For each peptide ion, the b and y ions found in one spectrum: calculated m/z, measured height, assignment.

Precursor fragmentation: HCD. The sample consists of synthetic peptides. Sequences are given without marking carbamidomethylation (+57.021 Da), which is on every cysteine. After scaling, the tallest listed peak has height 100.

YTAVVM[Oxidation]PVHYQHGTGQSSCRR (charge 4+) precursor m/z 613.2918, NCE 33
175.119 9 y(1)+
265.118 14 b(2)+
336.155 4 b(3)+
382.512 2 y(10)+++
435.224 2 b(4)+
504.736 4 y(9)++
525.239 17 y(13)+++
558.262 3 y(14)+++
573.265 6 y(10)++
590.613 34 y(15)+++
637.294 6 y(11)++
639.625 16 y(16)+++
672.648 10 y(17)+++
705.671 8 y(18)+++
718.826 20 y(12)++
729.350 7 y(19)+++
759.349 2 b(20)+++
787.355 24 y(13)++
836.890 7 y(14)++
850.395 5 y(7)+
885.416 100 y(15)++
951.443 2 y(8)+
958.934 10 y(16)++
1008.464 6 y(9)+

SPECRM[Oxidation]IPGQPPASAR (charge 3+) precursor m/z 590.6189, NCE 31
175.119 3 y(1)+
185.092 5 b(2)+
251.143 9 y(5)++
299.669 48 y(6)++
314.135 2 b(3)+
315.637 1 b(5)++
333.188 2 y(3)+
389.155 14 b(6)++
404.225 4 y(4)+
440.735 7 y(9)++
445.697 9 b(7)++
494.223 3 b(8)++
501.278 35 y(5)+
522.734 3 b(9)++
586.763 10 b(10)++
598.331 100 y(6)+
630.266 2 b(5)+
726.389 3 y(7)+
728.861 6 y(13)++
777.302 7 b(6)+
783.411 9 y(8)+
793.382 7 y(14)++
880.464 23 y(9)+
890.386 23 b(7)+
1044.460 5 b(9)+
1172.519 11 b(10)+

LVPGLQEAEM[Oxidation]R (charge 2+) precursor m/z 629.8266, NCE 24
213.160 3 b(2)+
523.750 100 y(9)++
779.335 1 y(6)+
1046.494 7 y(9)+

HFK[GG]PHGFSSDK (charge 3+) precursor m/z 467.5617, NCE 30
147.113 71 y(1)+
262.140 18 y(2)+
285.135 54 b(2)+
312.666 8 b(4)++
349.172 14 y(3)+
381.196 60 b(5)++
389.180 13 y(7)++
409.706 36 b(6)++
436.204 11 y(4)+
437.706 11 y(8)++
483.241 49 b(7)++
526.757 23 b(8)++
527.273 46 b(3)+
558.775 29 y(9)++
570.273 16 b(9)++
583.272 22 y(5)+
624.325 16 b(4)+
627.786 100 b(10)++
632.309 43 y(10)++
640.294 89 y(6)+
761.384 15 b(5)+
777.353 27 y(7)+
874.405 74 y(8)+

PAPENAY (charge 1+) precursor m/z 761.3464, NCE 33
169.097 22 b(2)+
182.081 8 y(1)+
367.161 21 y(3)+
395.193 12 b(4)+
496.204 5 y(4)+
509.235 9 b(5)+
580.273 12 b(6)+
593.257 100 y(5)+
664.294 13 y(6)+

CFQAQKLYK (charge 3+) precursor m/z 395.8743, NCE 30
147.113 100 y(1)+
276.181 7 y(4)++
308.106 30 b(2)+
310.176 89 y(2)+
340.211 2 y(5)++
375.729 28 y(6)++
423.260 58 y(3)+
436.165 51 b(3)+
439.758 16 y(7)++
507.202 22 b(4)+
513.293 20 y(8)++
520.255 2 b(8)++
551.355 48 y(4)+
635.261 6 b(5)+
679.414 15 y(5)+
750.451 54 y(6)+
876.440 2 b(7)+
878.509 4 y(7)+

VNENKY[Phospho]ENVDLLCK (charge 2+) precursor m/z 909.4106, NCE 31
147.113 11 y(1)+
214.119 29 b(2)+
307.143 100 y(2)+
343.161 8 b(3)+
420.228 46 y(3)+
533.312 33 y(4)+
643.258 35 b(10)++
648.339 33 y(5)+
738.334 14 y(11)++
828.329 8 b(6)+
859.876 37 y(13)++
957.371 14 b(7)+
1233.522 39 y(9)+
1285.510 13 b(10)+
1361.617 10 y(10)+

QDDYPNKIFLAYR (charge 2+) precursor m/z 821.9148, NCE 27
175.119 9 y(1)+
244.093 8 b(2)+
338.182 7 y(2)+
359.120 32 b(3)+
409.219 11 y(3)+
455.779 2 y(7)++
522.183 13 b(4)+
522.303 9 y(4)+
561.327 36 y(9)++
642.859 58 y(10)++
669.372 33 y(5)+
700.372 45 y(11)++
757.886 12 y(12)++
782.456 25 y(6)+
910.551 9 y(7)+
974.458 4 b(8)+
1024.594 11 y(8)+
1121.647 100 y(9)+
1284.710 13 y(10)+
1305.647 1 b(11)+
1399.737 9 y(11)+
1468.711 2 b(12)+

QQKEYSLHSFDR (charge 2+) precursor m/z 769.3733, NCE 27
175.119 75 y(1)+
257.124 25 b(2)+
524.246 75 y(4)+
641.315 75 y(10)++
661.305 75 y(5)+
774.389 50 y(6)+
861.421 75 y(7)+
1024.485 100 y(8)+
1153.527 100 y(9)+
1281.622 75 y(10)+